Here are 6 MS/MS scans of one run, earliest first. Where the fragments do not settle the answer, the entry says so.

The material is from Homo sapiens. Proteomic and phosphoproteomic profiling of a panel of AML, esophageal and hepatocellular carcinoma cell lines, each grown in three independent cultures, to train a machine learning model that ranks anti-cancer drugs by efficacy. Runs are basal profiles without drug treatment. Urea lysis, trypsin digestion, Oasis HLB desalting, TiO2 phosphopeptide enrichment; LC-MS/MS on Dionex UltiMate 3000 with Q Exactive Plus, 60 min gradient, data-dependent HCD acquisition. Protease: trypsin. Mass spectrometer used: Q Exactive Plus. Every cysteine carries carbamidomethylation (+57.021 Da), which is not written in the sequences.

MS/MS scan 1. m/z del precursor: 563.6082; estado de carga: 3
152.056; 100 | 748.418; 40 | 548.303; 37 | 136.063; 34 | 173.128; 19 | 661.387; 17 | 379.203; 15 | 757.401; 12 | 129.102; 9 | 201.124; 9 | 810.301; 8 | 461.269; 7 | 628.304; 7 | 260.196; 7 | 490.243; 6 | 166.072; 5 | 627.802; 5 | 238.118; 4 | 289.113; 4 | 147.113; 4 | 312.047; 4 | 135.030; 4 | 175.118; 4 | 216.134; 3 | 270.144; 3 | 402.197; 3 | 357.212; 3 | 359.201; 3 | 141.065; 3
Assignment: SKS(+79.97)DATASISLSSNLK, probability 0.40; or SKSDAT(+79.97)ASISLSSNLK, probability 0.35; or SKSDATAS(+79.97)ISLSSNLK, probability 0.05
Neutral mass: 1687.803 Da
Ions assigned under the best match:
748.418 y7
548.303 y5
661.387 y6
129.102 y1-H2O
810.301 b8-H2O
461.269 y4
260.196 y2
289.113 int SSN
147.113 y1
216.134 b2
402.197 int LSSN
357.212 y3-NH3

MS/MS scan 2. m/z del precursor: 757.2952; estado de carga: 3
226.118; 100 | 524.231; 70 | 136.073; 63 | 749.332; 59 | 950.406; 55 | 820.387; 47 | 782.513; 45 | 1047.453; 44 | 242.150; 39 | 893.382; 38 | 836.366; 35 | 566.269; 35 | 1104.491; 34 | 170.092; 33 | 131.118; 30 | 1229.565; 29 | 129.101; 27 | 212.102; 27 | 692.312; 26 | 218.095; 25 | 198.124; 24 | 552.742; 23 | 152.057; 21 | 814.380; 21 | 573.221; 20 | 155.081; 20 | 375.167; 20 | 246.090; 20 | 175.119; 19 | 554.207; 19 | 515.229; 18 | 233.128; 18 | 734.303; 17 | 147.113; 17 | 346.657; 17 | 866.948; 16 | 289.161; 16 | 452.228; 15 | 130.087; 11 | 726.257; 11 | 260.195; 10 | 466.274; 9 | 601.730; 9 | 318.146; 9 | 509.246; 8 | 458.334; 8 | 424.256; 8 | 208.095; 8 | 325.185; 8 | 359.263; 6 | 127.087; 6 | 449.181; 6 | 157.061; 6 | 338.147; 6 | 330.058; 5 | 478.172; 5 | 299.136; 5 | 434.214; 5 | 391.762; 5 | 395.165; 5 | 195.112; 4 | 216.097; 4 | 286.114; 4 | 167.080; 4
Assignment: NMGGPYGGGNYGPGGSGGS(+79.97)GGYGGR, probability 0.99
Intensity explained: 50%
Neutral mass: 2268.864 Da
Ions assigned:
524.231 y13-H3PO4++
749.332 y9-H3PO4
950.406 y12-H3PO4
1047.453 y13-H3PO4
893.382 y11-H3PO4
836.366 y10-H3PO4
566.269 y6
1104.491 y14-H3PO4
212.102 int GGP
692.312 y8-H3PO4
218.095 a2
552.742 y14-H3PO4++
573.221 y13++
155.081 int GP
375.167 y9-H3PO4++
246.090 b2
175.119 y1
734.303 b8
346.657 y8-H3PO4++
289.161 y3
452.228 y4
601.730 y14++
318.146 y7-H3PO4++
509.246 y5
127.087 int GP-CO
299.136 int PGGS
434.214 y4-H2O
286.114 int GGGN

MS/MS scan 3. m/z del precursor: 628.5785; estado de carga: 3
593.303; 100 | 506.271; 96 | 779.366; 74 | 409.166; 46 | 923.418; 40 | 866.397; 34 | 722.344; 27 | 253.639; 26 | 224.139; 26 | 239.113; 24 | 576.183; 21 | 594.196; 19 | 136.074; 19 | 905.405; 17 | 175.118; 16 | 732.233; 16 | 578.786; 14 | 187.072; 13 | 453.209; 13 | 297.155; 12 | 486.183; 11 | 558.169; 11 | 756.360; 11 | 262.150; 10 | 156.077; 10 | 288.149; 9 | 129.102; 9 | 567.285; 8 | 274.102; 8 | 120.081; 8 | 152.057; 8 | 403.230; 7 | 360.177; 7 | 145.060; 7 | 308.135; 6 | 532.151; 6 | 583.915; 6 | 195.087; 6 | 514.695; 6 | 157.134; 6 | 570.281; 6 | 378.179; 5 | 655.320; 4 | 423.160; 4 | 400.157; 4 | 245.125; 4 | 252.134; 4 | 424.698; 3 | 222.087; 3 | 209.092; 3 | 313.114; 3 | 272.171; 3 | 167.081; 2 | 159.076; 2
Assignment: THS(+79.97)TS(+79.97)SSLGSGESPFSR, probability 0.30; or THS(+79.97)TSSS(+79.97)LGSGESPFSR, probability 0.25; or THS(+79.97)TSS(+79.97)SLGSGESPFSR, probability 0.15; or THS(+79.97)T(+79.97)SSSLGSGESPFSR, probability 0.15
Neutral mass: 1882.714 Da
Ions assigned under the best match:
593.303 y5
506.271 y4
779.366 y7
923.418 y9
866.397 y8
722.344 y6
253.639 y4++
239.113 b2
576.183 b5-H3PO4
905.405 y9-H2O
175.118 y1
187.072 int GE
453.209 y9-H2O++
297.155 y5++
262.150 y2
288.149 y5-H2O++
274.102 int SGE
120.081 F immonium
145.060 int GS
308.135 b3-H3PO4
245.125 y2-NH3
424.698 y8-H2O++
159.076 int GE-CO

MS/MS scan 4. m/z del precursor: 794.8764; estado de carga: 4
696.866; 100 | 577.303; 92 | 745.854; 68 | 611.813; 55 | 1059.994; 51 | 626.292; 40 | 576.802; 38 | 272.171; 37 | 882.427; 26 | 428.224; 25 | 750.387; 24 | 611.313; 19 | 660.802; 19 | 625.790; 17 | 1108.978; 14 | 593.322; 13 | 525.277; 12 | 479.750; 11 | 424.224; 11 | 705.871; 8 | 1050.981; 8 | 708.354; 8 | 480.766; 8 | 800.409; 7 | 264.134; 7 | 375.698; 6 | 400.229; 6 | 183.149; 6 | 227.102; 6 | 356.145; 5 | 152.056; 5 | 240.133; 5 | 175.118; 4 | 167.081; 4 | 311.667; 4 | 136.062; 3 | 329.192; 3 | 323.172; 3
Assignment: RVGDPPQPLPEEPMEVQGAERAS(+79.97)PEPQR, probability 0.90
Intensity explained: 26%
Neutral mass: 3175.476 Da
Ions assigned:
1059.994 y19-H3PO4++
882.427 y16-H3PO4++
428.224 b4
750.387 b7
1108.978 y19++
525.277 b5
424.224 b8++
480.766 b9++
375.698 b7++
400.229 y3
356.145 int PEE
175.118 y1
311.667 b6++
323.172 int PPQ

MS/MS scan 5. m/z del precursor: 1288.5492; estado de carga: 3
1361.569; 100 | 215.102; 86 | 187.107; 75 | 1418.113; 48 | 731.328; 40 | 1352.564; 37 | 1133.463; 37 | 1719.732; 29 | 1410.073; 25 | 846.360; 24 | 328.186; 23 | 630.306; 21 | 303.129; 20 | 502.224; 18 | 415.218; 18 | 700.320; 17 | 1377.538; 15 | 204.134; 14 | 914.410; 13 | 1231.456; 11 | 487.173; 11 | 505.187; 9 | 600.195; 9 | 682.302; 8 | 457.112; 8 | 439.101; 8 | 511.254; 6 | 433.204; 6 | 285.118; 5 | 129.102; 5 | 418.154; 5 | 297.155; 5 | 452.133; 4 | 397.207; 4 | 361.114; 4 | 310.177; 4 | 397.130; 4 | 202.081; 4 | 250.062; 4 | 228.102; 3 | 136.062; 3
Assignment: DVISNTSDVIGTCEAADVAQKVDEDSAEDTQS(+79.97)NDGK, probability 0.90
Intensity explained: 84%
Neutral mass: 3862.626 Da
Ions assigned:
1361.569 y26-H3PO4++
215.102 b2
187.107 a2
1418.113 y27-H3PO4++
731.328 y7-H3PO4
1133.463 y11-H3PO4
1719.732 y16-H3PO4
846.360 y8-H3PO4
328.186 b3
630.306 b6
303.129 int SNT
502.224 y5-H3PO4
415.218 b4
700.320 b7-NH3
1377.538 y13-H3PO4
204.134 y2
914.410 b9-NH3
1231.456 y11
600.195 y5
511.254 b5-H2O
433.204 y4
285.118 int SNT-H2O
129.102 y1-H2O
418.154 int NTSD
397.207 b4-H2O
361.114 int CEA
310.177 b3-H2O
202.081 int SN

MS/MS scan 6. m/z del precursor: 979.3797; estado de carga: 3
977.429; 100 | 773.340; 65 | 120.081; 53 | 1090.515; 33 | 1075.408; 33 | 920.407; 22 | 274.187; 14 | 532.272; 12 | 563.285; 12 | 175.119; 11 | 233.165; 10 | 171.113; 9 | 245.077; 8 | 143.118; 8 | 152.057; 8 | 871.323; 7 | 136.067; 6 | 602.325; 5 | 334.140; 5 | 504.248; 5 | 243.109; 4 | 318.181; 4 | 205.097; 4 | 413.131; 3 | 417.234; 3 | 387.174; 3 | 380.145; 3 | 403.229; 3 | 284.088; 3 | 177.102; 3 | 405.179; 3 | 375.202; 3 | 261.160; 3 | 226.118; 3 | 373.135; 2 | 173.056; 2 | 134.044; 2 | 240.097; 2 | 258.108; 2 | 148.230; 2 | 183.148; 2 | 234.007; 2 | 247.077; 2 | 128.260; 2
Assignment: AVFGES(+79.97)GGGGGSGEDEQFLGFGS(+79.97)DEEVR, probability 0.60; or AVFGESGGGGGS(+79.97)GEDEQFLGFGS(+79.97)DEEVR, probability 0.25
Neutral mass: 2935.117 Da
Ions assigned under the best match:
977.429 y9-H3PO4
773.340 y7-H3PO4
120.081 F immonium
1090.515 y10-H3PO4
1075.408 y9
920.407 y8-H3PO4
274.187 y2
532.272 y4
175.119 y1
233.165 int FL-CO
171.113 b2
245.077 int ED
143.118 a2
871.323 y7
334.140 int FGE
504.248 b5
318.181 b3
205.097 int FG
387.174 y7-H3PO4++
403.229 y3
177.102 int FG-CO
405.179 int EQF
375.202 b4
261.160 int FL
373.135 int DEQ
240.097 int EQ-H2O
258.108 int EQ